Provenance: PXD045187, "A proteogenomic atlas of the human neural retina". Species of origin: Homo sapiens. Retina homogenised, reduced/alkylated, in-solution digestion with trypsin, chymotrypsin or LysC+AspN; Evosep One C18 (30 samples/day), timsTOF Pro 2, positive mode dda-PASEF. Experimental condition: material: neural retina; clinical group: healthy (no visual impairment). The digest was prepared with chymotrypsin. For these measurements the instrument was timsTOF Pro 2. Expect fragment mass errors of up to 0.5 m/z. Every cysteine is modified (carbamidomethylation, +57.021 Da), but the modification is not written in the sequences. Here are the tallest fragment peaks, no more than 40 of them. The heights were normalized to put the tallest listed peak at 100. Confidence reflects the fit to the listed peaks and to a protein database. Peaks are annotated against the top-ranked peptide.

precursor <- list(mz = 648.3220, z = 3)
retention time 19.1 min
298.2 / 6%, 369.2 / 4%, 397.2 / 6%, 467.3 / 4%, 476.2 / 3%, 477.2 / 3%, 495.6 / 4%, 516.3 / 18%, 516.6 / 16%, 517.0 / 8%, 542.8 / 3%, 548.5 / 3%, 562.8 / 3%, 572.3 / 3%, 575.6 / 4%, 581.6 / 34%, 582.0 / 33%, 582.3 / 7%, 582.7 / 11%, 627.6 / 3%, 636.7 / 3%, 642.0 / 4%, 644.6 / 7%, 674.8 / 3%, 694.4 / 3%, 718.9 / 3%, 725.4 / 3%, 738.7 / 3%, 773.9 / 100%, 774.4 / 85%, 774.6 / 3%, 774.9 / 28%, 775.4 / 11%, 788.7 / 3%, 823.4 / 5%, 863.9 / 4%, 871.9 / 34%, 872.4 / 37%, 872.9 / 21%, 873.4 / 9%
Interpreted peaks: 725.4: y13++, 773.9: y14++, 516.3: y14+++, 823.4: y15++, 871.9: y16++, 581.6: y16+++, 298.2: b3, 397.2: b4
Putative IDs:
#1 AEPVPGIKAEPDESNARY | 0.90
Mods: none | Calculated monoisotopic mass: 1941.9432 Da | Precursor mass error: +0.5 ppm | Share of listed intensity explained: 38% | Bond coverage: 4 of 17 | Neutral mass: 1941.944 Da | Residues the ladder does not order: A1-E2, G6-Y18